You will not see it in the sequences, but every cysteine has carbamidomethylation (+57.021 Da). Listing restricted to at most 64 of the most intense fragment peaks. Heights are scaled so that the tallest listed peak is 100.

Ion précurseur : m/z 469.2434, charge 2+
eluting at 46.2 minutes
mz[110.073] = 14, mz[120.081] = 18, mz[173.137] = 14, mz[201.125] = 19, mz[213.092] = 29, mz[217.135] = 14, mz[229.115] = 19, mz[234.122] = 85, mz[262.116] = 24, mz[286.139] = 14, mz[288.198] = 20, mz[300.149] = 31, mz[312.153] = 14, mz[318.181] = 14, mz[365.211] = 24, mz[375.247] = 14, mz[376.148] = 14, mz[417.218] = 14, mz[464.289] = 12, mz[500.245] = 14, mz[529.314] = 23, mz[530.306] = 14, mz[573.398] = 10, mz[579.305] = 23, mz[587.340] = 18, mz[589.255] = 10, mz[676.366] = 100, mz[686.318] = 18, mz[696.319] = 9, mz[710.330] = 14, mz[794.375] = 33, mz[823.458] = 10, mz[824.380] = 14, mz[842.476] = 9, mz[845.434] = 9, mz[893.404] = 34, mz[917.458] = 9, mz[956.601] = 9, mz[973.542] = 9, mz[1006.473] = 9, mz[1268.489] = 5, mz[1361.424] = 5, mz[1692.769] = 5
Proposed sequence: NFPDVFAK
Match probability: 95%
Intensity explained: 41%
Cleavages seen: 4 of 7
Neutral mass: 936.472 Da
Fragment assignments:
F immonium: 120.08
y2-NH3: 201.13
a2: 234.12
b2: 262.12
internal-PDV: 312.15
internal-VFA: 318.18
y3: 365.21
y4: 464.29
y5: 579.31
y6: 676.37

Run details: The biological source of the sample is Cyprinus carpio. The study examines how common carp skin mucus proteins change after exposure to the ciliate parasite Ichthyophthirius multifiliis. Fish were exposed by cohabitation with naturally infected gourami, and their skin mucus was sampled at 1 and 9 days post-exposure, alongside non-exposed controls (3 fish per group). Mucus solubilized in urea/thiourea/CHAPS lysis buffer, sonicated; 1D SDS-PAGE, silver staining, in-gel trypsin digestion; nano-LC on a 25 cm PepMap C18 column, TripleTOF 5600+ with IDA library runs and SWATH quantification. Proteins were cut into peptides with trypsin. Spectra from TripleTOF 5600.